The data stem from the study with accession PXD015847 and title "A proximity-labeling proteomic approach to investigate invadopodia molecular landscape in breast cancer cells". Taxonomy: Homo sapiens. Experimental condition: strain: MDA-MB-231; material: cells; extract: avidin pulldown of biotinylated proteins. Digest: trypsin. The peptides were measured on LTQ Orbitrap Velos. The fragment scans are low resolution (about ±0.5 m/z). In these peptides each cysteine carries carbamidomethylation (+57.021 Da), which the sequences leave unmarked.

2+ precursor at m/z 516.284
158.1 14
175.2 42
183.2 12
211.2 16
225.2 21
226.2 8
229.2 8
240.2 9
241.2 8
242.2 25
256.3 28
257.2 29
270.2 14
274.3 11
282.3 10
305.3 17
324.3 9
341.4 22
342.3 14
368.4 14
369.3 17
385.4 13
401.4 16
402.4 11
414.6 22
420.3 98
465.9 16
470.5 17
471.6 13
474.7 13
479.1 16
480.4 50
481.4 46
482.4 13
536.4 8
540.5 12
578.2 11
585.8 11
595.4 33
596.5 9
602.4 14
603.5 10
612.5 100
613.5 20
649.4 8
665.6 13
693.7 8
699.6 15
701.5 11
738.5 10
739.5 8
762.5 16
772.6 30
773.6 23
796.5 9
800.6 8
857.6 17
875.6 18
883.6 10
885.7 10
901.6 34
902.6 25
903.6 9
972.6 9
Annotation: 175.2 (y(1) +R), 420.3 (y(4) +STG), 649.4 (y(6) +ND), 762.5 (y(7) +L), 875.6 (y(8) +L), 270.2 (b(2) +RL), 612.5 (b(5) +LND), 699.6 (b(6) +S), 800.6 (b(7) +T), 857.6 (b(8) +G), 480.4 (b(4)-NH3), 595.4 (b(5)-NH3), 772.6 (a(7)), 596.5 (b(5)-NH3 isotope), 613.5 (b(5) isotope)
Best hit: RLLNDSTGR (high)
Modified residues: none; Formula: C41H74N16O15; Matched intensity: 40%; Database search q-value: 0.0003; Protein match: BEN domain-containing protein 7 (BEND7, Q8N7W2); Protein positions: 64-72; Species: Homo sapiens; Neutral mass: 1030.553 Da